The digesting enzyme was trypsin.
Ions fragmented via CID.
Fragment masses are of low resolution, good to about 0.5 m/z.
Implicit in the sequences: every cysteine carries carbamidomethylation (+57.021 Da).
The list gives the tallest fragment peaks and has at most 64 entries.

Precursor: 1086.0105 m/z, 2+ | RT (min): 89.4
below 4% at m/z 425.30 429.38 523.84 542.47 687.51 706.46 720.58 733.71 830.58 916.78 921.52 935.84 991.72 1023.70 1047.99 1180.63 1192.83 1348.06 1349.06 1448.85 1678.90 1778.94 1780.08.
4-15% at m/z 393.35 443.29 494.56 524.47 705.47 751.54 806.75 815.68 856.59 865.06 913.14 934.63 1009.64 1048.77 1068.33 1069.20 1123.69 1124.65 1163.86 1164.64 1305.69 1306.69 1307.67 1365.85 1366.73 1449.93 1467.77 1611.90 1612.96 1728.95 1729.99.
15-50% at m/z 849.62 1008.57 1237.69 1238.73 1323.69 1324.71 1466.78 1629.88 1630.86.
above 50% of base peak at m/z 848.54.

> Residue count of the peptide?
Length: 18 residues.

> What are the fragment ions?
[(393.35, "y3"), (494.56, "y4"), (751.54, "y6"), (848.54, "y7"), (1008.57, "y8"), (1123.69, "y9"), (1237.69, "y10"), (1365.85, "y11"), (1466.78, "y12"), (1629.88, "y13"), (815.68, "y13^2"), (1728.95, "y14"), (865.06, "y14^2"), (921.52, "y15^2"), (443.29, "b4"), (542.47, "b5"), (705.47, "b6"), (934.63, "b8"), (1048.77, "b9"), (1163.86, "b10"), (1323.69, "b11"), (1778.94, "b15"), (830.58, "y7-H2O"), (1448.85, "y12-H2O"), (1611.90, "y13-H2O"), (425.30, "b4-H2O"), (524.47, "b5-H2O"), (687.51, "b6-H2O"), (916.78, "b8-H2O"), (1305.69, "b11-H2O"), (1306.69, "b11-NH3"), (849.62, "y7 iso1"), (1009.64, "y8 iso1"), (1124.65, "y9 iso1"), (1238.73, "y10 iso1"), (1307.67, "b11-NH3 iso1"), (1324.71, "b11 iso1"), (1366.73, "y11 iso1"), (1467.77, "y12 iso1"), (1780.08, "b15 iso1")]

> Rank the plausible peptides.
SEIIVYTQNDCPPCTFVK
Conf.: 0.99

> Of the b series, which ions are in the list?
b4, b5, b6, b8, b9, b10, b11 and b15.